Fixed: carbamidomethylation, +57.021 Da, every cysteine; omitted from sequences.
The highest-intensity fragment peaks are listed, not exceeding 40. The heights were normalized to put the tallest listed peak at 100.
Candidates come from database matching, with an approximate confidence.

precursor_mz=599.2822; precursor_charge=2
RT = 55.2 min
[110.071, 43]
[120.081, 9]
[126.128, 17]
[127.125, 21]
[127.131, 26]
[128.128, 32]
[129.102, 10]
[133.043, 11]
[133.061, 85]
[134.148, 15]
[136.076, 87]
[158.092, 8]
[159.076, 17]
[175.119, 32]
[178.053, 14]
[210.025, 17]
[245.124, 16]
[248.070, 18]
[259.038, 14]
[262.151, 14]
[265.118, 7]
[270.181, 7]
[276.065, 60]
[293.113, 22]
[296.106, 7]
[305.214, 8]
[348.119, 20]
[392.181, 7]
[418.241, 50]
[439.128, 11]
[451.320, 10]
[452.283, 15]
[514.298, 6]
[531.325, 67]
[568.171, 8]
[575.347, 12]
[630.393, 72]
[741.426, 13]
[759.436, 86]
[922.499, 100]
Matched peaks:
175.12  y(1) +R
262.15  y(2) +S
418.24  y(4) +GV
531.33  y(5) +L
630.39  y(6) +V
759.44  y(7) +E
922.50  y(8) +Y
276.07  b(2) +DC
439.13  b(3) +Y
568.17  b(4) +E
158.09  y(1)-NH3
245.12  y(2)-NH3
514.30  y(5)-NH3
741.43  y(7)-H2O
248.07  a(2)
265.12  int YE-CO
270.18  int VLG
293.11  int YE
392.18  int YEV
133.04  Imm-C(cam)
136.08  Imm-Y
Proposed peptides:
1. DCYEVLGVSR - 99%
PTMs: only the fixed ones
Formula: C50H80N14O18S
Calculated mass: 1196.5496 Da
Error: +0.2 ppm
Cleavages seen: 7 of 9
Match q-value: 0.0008
Organism: Mus musculus
Residues whose order the peaks leave open: D1-C2, G7-V8

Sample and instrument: Species listed for the study: Acyrthosiphon pisum and Mus musculus. Experimental condition: material: tissue membrane protein fraction (pooled TMT mix of six tissues); tmt channels: kidney, heart, brain, liver, brown adipose tissue, white adipose tissue (2 replicates each), tissue mixture; extract: SDC-ACE enriched de-palmitoylated peptides; method: TMTpro labelling, high pH RP fractionation, Orbitrap Exploris 480, HCD; fraction: high pH fraction 03. Protease for the digest: trypsin. The experiment used HCD for fragmentation.